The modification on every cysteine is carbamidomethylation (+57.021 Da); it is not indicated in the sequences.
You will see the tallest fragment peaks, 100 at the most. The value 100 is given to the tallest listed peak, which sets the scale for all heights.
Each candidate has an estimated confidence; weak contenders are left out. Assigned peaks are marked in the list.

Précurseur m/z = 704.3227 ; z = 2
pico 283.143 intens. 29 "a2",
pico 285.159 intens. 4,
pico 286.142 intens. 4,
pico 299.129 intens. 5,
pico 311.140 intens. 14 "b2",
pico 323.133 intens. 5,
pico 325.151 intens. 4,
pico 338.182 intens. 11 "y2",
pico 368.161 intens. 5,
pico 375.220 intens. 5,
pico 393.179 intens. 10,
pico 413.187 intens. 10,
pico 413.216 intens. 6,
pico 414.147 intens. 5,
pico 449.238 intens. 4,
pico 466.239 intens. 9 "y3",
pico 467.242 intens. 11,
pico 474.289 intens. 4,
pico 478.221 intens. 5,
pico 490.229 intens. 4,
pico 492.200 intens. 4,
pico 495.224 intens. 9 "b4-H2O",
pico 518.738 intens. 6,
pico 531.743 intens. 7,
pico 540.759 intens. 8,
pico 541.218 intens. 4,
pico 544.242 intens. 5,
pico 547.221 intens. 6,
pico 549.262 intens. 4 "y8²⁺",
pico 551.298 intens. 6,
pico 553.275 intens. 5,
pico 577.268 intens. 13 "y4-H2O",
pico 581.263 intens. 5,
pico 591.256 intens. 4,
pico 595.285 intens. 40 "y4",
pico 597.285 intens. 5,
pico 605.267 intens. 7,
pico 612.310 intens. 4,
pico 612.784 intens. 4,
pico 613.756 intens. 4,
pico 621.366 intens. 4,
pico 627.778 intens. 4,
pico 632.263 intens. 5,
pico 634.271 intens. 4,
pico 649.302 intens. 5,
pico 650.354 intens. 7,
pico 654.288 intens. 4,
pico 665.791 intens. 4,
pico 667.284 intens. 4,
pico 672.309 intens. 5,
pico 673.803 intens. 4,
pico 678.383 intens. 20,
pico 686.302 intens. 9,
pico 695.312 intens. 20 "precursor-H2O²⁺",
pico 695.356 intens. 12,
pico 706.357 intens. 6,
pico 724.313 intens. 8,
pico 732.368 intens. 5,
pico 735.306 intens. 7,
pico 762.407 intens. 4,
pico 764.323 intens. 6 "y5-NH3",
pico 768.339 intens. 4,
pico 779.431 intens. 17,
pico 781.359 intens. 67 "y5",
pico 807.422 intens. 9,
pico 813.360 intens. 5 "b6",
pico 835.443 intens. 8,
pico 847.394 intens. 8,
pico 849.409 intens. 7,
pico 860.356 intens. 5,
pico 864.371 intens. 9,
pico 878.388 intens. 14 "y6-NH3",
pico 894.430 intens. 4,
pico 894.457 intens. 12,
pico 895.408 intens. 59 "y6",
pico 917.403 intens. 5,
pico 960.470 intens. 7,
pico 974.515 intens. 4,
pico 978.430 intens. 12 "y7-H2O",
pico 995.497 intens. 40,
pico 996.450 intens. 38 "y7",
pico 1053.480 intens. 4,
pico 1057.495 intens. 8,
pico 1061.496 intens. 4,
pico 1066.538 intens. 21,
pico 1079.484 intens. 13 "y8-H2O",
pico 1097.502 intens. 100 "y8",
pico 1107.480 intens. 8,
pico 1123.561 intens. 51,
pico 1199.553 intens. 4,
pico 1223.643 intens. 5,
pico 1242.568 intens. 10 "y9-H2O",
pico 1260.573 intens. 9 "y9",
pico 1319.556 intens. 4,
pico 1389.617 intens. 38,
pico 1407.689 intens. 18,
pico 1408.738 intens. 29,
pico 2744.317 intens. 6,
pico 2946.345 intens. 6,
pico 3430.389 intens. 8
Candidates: {"FYTTNWEQYR": 0.99}
Monoisotopic mass: 1406.6255 Da
Precursor mass error: +3.8 ppm
Intensity explained: 43%
Bond coverage: 8 of 9
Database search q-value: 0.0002
Measured neutral mass: 1406.631 Da
Residues whose order the peaks leave open: Y9-R10

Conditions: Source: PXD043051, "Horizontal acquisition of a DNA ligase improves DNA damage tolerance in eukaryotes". The origin of the sample is Adineta vaga. Conditions of this sample: material: whole animal soluble protein extract. Digest: trypsin. The measurements were made on timsTOF Pro.